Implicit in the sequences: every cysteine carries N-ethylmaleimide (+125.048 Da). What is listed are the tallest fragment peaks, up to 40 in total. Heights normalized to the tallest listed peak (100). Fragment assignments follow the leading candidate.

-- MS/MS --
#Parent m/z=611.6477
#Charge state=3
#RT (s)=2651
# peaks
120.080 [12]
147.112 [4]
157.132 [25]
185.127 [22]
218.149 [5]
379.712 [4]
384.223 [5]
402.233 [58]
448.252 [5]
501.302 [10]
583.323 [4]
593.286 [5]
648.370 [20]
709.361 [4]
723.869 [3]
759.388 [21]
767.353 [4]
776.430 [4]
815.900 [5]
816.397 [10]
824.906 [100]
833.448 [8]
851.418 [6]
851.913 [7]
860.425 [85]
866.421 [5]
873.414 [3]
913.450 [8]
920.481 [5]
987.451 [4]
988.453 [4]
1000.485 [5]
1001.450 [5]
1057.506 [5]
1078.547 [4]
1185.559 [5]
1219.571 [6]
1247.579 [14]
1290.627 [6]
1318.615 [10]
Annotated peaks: 147.112 (y_1 +K); 218.149 (y_2 +A); 402.233 (y_4 +PS); 501.302 (y_5 +V); 648.370 (y_6 +F); 776.430 (y_7 +Q); 833.448 (y_8 +G); 920.481 (y_9 +S); 1078.547 (y_11 +GT); 1290.627 (y_13 +PD); 723.869 (y_14++ +R); 759.388 (y_15++ +A); 824.906 (y_16++ +M); 860.425 (y_17++ +A); 185.127 (b_2 +IA); 913.450 (b_9); 1000.485 (b_10 +S); 1057.506 (b_11 +G); 1185.559 (b_12 +Q); 593.286 (b_12++); 384.223 (y_4-H2O); 379.712 (y_7-H2O++); 815.900 (y_16-H2O++); 816.397 (y_16-NH3++); 851.418 (y_17-H2O++); 851.913 (y_17-NH3++); 157.132 (a_2); 120.080 (immonium F)
Candidate: IAMARPDGTSGQFVPSAK
Conf.: 0.99
PTMs: none; Monoisotopic mass: 1831.9251 Da; Share of listed intensity explained: 87%; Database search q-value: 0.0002; Measured neutral mass: 1831.921 Da; Cleavage: one end was not made by the enzyme

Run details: Species listed for the study: Yarrowia lipolytica and Rhodotorula toruloides. The protease used was trypsin. These are HCD spectra.